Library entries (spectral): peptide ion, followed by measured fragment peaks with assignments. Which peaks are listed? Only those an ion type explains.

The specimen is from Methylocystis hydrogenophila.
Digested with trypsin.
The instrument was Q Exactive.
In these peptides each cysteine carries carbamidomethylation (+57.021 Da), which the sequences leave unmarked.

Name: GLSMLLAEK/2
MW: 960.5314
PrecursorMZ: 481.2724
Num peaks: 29
84.081 3 immonium K-NH3
86.097 43 immonium L/I
102.055 1 immonium E
104.053 2 immonium M
129.102 5 y1-H2O
130.086 3 y1-NH3
143.118 100 a2
147.113 9 y1
171.113 25 b2
185.127 3 internal LA
191.085 9 internal SM-CO
201.087 1 internal AE
219.080 7 internal SM
227.175 2 internal LL
240.134 6 b3-H2O
245.132 1 internal ML
258.145 11 b3
276.155 7 y2
298.213 2 internal LLA
332.163 10 internal LSM
347.192 16 y3
371.175 2 b4-H2O
445.250 4 internal LSML
460.276 14 y4
472.269 4 parent-H2O^2
484.258 1 b5-H2O
573.360 23 y5
704.402 9 y6
791.432 42 y7
How sure: almost certain

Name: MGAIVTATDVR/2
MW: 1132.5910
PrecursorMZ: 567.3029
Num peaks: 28
86.097 46 immonium L/I
104.053 20 immonium M
157.134 12 internal AI-CO
161.074 4 a2
173.129 3 internal VT-CO
175.119 12 y1
185.129 7 internal AI
185.165 6 internal IV-CO
189.069 41 b2
201.124 6 internal VT
213.160 4 internal IV
232.112 5 a3
242.150 10 internal GAI
260.106 100 b3
274.187 57 y2
341.218 8 internal GAIV
345.195 32 a4
373.190 18 b4
444.266 4 a5
472.256 4 b5
490.262 5 y4
561.300 19 y5
662.347 84 y6
743.408 3 y7-H2O
761.415 96 y7
874.500 21 y8
945.537 7 y9
1002.557 17 y10
How sure: almost certain

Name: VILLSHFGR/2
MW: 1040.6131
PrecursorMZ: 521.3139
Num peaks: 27
86.097 100 immonium L/I
110.072 3 immonium H
120.081 3 immonium F
175.119 8 y1
185.165 80 a2
199.181 15 internal IL-CO
213.160 62 b2
225.099 1 internal SH
227.176 9 internal IL
232.140 3 y2
258.638 6 y4^2
302.153 12 y5^2
314.208 1 internal LLS
326.243 18 b3
358.696 14 y6^2
379.208 8 y3
406.232 4 y7-H2O^2
415.237 35 y7^2
471.778 12 y8^2
516.269 12 y4
603.299 50 y5
699.361 1 y6-NH3
716.384 44 y6
811.462 1 y7-H2O
812.440 3 y7-NH3
829.467 73 y7
942.547 4 y8
How sure: almost certain